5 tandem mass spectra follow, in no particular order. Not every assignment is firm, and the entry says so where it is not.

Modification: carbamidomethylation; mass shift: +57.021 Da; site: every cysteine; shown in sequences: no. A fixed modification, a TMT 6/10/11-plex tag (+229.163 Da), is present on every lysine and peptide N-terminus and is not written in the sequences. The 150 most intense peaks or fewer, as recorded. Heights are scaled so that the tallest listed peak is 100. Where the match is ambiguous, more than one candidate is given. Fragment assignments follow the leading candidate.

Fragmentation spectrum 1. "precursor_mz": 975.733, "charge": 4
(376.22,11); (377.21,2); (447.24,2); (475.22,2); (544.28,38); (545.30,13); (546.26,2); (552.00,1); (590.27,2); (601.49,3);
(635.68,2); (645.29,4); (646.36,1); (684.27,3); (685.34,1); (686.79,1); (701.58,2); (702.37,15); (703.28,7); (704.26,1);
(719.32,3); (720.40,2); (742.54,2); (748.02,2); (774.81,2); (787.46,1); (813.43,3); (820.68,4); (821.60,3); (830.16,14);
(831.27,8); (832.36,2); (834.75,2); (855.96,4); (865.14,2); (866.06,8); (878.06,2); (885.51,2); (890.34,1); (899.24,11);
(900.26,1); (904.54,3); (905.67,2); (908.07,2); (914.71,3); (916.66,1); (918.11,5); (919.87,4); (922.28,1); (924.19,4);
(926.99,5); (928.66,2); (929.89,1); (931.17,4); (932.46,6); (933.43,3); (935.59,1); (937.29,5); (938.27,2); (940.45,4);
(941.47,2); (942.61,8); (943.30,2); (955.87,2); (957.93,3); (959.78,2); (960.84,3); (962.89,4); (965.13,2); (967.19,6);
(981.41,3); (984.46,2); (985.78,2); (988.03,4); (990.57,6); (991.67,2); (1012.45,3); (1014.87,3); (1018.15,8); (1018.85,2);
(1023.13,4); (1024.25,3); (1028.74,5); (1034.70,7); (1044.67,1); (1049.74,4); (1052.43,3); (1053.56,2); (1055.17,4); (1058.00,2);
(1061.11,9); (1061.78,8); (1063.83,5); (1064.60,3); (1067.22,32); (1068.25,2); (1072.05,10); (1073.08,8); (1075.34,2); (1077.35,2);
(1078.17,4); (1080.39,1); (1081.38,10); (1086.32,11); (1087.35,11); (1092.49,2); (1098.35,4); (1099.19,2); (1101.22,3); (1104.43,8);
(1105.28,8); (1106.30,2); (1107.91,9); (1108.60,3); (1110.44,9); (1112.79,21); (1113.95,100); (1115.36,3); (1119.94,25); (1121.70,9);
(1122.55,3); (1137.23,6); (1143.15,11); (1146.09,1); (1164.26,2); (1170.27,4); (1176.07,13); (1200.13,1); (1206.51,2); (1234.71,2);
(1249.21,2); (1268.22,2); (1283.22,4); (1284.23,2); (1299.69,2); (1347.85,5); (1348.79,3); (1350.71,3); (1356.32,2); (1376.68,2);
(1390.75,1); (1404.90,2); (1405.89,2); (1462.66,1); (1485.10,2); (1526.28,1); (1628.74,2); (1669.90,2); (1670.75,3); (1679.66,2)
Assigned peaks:
* 376.22 = y1
* 447.24 = y2
* 544.28 = y3
* 702.37 = y5
* 932.46 = y7
* 830.16 = y14²⁺
* 1086.32 = y20²⁺
* 1078.17 = b16²⁺
* 1283.22 = b20²⁺
* 1067.22 = b26³⁺
* 813.43 = y6-H2O
* 965.13 = b14-H3PO4²⁺
* 1112.79 = b17-H2O²⁺
* 1143.15 = b30-H3PO4³⁺
* 1061.11 = b26-H2O³⁺ or b26-NH3³⁺
* 1121.70 = b17²⁺ or b6
* 377.21 = y1 iso1
* 545.30 = y3 iso1
* 703.28 = y5 iso1
* 933.43 = y7 iso1
Assignment: KSSFNVS(ph)DVARPEAAGSPPEEGGCTEGTPAK
Reliability: 0.35
Other possibilities: KSS(ph)FNVSDVARPEAAGSPPEEGGCTEGTPAK, probability 0.30; KS(ph)SFNVSDVARPEAAGSPPEEGGCTEGTPAK, probability 0.25; KSSFNVSDVARPEAAGS(ph)PPEEGGCTEGTPAK, probability 0.05
The fragments leave the site open.
Precursor neutral mass: 3898.903 Da

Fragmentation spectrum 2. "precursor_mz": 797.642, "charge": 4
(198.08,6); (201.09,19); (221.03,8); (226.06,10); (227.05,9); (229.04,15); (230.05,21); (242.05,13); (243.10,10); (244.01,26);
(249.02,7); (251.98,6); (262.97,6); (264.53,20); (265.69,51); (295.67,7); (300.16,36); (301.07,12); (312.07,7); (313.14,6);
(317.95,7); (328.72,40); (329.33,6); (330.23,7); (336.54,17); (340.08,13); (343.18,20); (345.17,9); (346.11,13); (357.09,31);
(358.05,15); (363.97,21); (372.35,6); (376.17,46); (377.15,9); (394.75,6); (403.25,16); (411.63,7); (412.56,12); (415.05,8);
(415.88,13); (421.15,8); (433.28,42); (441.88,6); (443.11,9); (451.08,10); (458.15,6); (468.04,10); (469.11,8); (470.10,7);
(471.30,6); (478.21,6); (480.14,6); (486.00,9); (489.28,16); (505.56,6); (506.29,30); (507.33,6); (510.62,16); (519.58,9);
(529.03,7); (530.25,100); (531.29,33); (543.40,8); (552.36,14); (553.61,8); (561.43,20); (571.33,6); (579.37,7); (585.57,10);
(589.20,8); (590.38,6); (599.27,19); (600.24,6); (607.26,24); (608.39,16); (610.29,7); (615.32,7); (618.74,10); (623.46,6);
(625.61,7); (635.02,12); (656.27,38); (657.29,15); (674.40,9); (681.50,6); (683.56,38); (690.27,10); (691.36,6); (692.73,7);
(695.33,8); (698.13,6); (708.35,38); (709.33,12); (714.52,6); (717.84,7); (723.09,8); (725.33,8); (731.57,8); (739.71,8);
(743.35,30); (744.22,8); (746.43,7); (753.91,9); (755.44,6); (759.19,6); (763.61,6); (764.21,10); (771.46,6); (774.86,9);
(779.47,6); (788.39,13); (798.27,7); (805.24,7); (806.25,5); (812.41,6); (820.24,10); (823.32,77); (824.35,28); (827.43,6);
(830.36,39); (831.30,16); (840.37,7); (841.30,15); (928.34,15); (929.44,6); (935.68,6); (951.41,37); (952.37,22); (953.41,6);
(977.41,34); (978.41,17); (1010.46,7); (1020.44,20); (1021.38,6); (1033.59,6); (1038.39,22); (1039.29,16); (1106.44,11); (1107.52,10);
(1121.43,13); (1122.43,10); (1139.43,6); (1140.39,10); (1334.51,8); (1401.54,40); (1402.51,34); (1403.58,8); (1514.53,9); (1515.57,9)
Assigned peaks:
* 376.17 = y1
* 433.28 = y2
* 530.25 = y3
* 265.69 = y3²⁺
* 841.30 = y6
* 421.15 = y6²⁺
* 928.34 = y7
* 343.18 = b1
* 506.29 = b2
* 607.26 = b3
* 708.35 = b4
* 823.32 = b5
* 1038.39 = b7
* 1139.43 = b8
* 1401.54 = b10
* 599.27 = y4-H3PO4
* 300.16 = y4-H3PO4²⁺
* 656.27 = y5-H3PO4
* 328.72 = y5-H3PO4²⁺
* 743.35 = y6-H3PO4
* 830.36 = y7-H3PO4
* 977.41 = y8-H3PO4
* 1106.44 = y9-H3PO4
* 610.29 = y10-H3PO4²⁺
* 1334.51 = y11-H3PO4
* 788.39 = y13-H3PO4²⁺
* 690.27 = b4-H2O
* 1020.44 = b7-H2O
* 478.21 = a2
* 579.37 = a3
* 1010.46 = a7
* 951.41 = b6 or y15²⁺
* 1121.43 = b17-H2O²⁺ or b8-H2O
* 377.15 = y1 iso1
* 507.33 = b2 iso1
* 531.29 = y3 iso1
* 600.24 = y4-H3PO4 iso1
* 657.29 = y5-H3PO4 iso1
* 691.36 = b4-H2O iso1
* 709.33 = b4 iso1
* 744.22 = y6-H3PO4 iso1
* 824.35 = b5 iso1
* 831.30 = y7-H3PO4 iso1
* 929.44 = y7 iso1
* 978.41 = y8-H3PO4 iso1
* 1039.29 = b7 iso1
* 1107.52 = y9-H3PO4 iso1
* 1402.51 = b10 iso1
Assignment: LYTTDQSTFDILQDLEFSSGS(ph)PGK
Reliability: 0.98
PTMs: phosphorylation on S21 | Elemental formula: C133[13C]8H218N29[15N]2O50P | Bond coverage: 13 of 23 | Precursor neutral mass: 3186.539 Da

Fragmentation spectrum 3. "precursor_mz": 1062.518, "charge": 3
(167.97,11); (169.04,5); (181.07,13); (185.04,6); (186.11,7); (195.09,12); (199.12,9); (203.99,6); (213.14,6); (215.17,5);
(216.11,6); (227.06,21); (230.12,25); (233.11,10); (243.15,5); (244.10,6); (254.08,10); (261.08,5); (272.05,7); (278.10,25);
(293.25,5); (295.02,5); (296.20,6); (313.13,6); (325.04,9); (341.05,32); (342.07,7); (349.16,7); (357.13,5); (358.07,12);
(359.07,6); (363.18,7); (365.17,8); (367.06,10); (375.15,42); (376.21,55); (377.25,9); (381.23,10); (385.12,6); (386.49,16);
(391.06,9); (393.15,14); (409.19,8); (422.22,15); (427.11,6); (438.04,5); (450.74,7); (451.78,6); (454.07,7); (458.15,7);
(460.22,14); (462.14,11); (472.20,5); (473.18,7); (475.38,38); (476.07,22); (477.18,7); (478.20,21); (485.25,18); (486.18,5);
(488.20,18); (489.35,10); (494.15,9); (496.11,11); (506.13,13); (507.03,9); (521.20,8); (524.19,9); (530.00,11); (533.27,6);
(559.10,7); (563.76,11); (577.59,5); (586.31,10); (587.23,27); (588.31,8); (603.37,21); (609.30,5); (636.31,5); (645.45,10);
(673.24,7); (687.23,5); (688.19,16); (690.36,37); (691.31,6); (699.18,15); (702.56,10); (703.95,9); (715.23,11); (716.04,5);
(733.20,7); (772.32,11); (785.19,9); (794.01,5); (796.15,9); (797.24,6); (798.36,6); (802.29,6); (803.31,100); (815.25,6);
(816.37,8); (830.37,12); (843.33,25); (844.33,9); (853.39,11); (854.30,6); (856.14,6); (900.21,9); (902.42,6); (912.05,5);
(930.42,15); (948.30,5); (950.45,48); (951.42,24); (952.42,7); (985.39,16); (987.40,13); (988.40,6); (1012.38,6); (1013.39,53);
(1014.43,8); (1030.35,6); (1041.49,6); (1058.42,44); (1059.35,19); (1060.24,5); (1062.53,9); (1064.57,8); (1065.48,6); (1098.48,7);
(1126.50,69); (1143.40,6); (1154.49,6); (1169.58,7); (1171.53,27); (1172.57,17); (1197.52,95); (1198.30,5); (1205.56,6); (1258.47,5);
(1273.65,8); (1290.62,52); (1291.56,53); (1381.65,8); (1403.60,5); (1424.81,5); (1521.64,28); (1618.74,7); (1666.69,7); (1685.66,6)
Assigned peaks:
* 376.21 = y1
* 475.38 = y2
* 603.37 = y3
* 690.36 = y4
* 853.39 = y5
* 950.45 = y6
* 1290.62 = y9
* 702.56 = y10²⁺
* 472.20 = b3
* 587.23 = b4
* 715.23 = b5
* 772.32 = b6
* 843.33 = b7
* 930.42 = b8
* 987.40 = b9
* 1058.42 = b10
* 1171.53 = b11
* 1258.47 = b12
* 1041.49 = b10-NH3
* 1154.49 = b11-NH3
* 902.42 = a8
* 586.31 = y3-NH3 or b11²⁺
* 377.25 = y1 iso1
* 588.31 = b4 iso1
* 691.31 = y4 iso1
* 716.04 = b5 iso1
* 844.33 = b7 iso1
* 854.30 = y5 iso1
* 951.42 = y6 iso1
* 988.40 = b9 iso1
* 1059.35 = b10 iso1
* 1172.57 = b11 iso1
Assignment: GANDQGASGALSS(ph)DLELPENPYSQVK
Reliability: 0.60
Other possibilities: GANDQGASGALS(ph)SDLELPENPYSQVK, probability 0.35
The fragments leave the site open.
Precursor neutral mass: 3184.532 Da

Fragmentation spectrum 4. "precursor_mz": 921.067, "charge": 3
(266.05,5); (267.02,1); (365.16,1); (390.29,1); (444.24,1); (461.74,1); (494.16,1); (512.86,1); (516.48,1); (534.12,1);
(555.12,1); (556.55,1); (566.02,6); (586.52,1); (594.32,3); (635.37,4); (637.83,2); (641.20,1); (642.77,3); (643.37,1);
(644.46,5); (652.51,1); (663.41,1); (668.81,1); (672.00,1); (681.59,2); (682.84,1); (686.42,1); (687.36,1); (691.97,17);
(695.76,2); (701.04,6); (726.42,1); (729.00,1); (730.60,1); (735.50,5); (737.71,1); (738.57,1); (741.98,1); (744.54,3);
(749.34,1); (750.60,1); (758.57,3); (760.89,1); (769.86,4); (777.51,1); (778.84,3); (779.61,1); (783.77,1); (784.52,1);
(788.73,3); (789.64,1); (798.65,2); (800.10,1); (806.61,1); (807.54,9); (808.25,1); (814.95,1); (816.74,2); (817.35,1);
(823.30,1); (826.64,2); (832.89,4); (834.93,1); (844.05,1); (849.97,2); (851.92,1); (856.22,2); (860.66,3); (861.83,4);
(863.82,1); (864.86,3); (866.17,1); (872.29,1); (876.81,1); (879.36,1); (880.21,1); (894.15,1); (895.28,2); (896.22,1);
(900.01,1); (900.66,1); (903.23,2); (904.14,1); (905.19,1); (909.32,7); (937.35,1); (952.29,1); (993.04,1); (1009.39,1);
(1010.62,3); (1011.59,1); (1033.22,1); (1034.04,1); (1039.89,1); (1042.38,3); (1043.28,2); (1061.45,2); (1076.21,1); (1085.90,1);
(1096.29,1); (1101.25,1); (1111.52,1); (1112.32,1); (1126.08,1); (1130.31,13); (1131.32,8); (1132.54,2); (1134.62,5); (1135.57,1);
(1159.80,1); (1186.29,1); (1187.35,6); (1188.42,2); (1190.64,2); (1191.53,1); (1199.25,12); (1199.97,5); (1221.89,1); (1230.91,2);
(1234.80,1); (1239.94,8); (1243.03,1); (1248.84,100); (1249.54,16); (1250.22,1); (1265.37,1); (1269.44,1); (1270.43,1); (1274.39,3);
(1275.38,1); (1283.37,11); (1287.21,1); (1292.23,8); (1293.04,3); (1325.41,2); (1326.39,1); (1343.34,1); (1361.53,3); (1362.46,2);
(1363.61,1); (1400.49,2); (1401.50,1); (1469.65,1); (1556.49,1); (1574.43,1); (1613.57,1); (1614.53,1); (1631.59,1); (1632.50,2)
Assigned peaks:
* 266.05 = y2
* 1130.31 = y10
* 1187.35 = y11
* 1274.39 = y12
* 1361.53 = y13
* 681.59 = y13²⁺
* 1042.38 = b7
* 744.54 = b12²⁺
* 1010.62 = b18²⁺
* 1134.62 = b20²⁺
* 1199.25 = b21²⁺
* 1248.84 = b22²⁺
* 1292.23 = b23²⁺
* 691.97 = b11-H2O²⁺
* 735.50 = b12-H2O²⁺
* 778.84 = b13-H2O²⁺
* 807.54 = b14-H2O²⁺
* 1199.97 = b22-H3PO4²⁺
* 1239.94 = b22-NH3²⁺ or b22-H2O²⁺
* 1283.37 = b23-H2O²⁺ or b23-NH3²⁺
* 1043.28 = b7 iso1
* 1131.32 = y10 iso1
* 1188.42 = y11 iso1
* 1275.38 = y12 iso1
* 1362.46 = y13 iso1
Assignment: TLS(ph)QSSESGTLSSGPPGHTM(ox)EVSC
Reliability: 0.45
Other possibilities: TLSQS(ph)SESGTLSSGPPGHTM(ox)EVSC, probability 0.25; T(ph)LSQSSESGTLSSGPPGHTM(ox)EVSC, probability 0.20; TLSQSS(ph)ESGTLSSGPPGHTM(ox)EVSC, probability 0.10
The fragments leave the site open.
Precursor neutral mass: 2760.179 Da

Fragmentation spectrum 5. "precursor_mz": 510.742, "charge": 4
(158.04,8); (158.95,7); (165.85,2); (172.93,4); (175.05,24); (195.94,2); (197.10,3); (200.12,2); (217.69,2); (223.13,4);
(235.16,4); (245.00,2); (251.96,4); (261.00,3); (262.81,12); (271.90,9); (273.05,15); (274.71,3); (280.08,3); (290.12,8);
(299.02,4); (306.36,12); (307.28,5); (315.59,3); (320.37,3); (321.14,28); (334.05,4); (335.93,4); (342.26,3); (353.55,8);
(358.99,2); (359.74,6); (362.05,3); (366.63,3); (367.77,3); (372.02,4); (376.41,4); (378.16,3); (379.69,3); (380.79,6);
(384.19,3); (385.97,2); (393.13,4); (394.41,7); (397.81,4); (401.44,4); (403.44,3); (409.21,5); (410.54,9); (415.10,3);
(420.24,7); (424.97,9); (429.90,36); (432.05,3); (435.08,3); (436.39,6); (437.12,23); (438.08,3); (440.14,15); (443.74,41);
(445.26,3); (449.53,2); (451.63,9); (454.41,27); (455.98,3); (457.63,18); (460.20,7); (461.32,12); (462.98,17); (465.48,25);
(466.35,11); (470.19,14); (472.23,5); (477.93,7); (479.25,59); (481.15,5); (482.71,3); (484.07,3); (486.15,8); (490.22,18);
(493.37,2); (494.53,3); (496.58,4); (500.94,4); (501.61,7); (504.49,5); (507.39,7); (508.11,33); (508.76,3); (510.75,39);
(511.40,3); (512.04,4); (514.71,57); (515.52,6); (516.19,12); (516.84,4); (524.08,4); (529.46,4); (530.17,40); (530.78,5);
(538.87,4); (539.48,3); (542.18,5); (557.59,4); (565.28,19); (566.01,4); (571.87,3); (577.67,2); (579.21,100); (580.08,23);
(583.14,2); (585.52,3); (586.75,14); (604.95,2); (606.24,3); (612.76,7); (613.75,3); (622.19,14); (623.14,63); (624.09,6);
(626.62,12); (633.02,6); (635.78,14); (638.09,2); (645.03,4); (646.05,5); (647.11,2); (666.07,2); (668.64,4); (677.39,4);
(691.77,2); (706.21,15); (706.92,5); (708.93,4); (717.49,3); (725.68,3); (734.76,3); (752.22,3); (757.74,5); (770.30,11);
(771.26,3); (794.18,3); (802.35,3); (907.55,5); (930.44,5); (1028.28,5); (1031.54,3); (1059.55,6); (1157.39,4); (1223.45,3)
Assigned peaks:
* 175.05 = y1
* 290.12 = y2
* 437.12 = y3
* 508.11 = y4
* 623.14 = y5
* 770.30 = y6
* 443.74 = b5²⁺
* 479.25 = b6²⁺
* 514.71 = b7²⁺
* 1157.39 = b8
* 579.21 = b8²⁺
* 635.78 = b9²⁺
* 158.04 = y1-NH3
* 273.05 = y2-NH3
* 490.22 = y4-H2O
* 622.19 = b3-H2O
* 930.44 = b7-H3PO4
* 530.17 = b8-H3PO4²⁺
* 586.75 = b9-H3PO4²⁺
* 271.90 = b3-H3PO4²⁺ or y2-H2O
* 321.14 = b4-H3PO4²⁺ or b3²⁺
* 486.15 = parent-H3PO4⁴⁺
* 438.08 = y3 iso1
* 624.09 = y5 iso1
* 771.26 = y6 iso1
Assignment: RSS(ph)VFAAEIM(ox)DAFDR
Reliability: 0.60
Other possibilities: RS(ph)SVFAAEIM(ox)DAFDR, probability 0.35
The fragments leave the site open.
Precursor neutral mass: 2038.939 Da

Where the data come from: The biological material was derived from Homo sapiens. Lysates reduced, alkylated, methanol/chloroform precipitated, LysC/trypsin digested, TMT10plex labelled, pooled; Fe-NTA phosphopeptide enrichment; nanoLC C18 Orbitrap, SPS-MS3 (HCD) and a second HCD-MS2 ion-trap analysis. The measurements were made on Orbitrap Fusion. Low-resolution MS/MS; allow 0.5 m/z on fragment masses.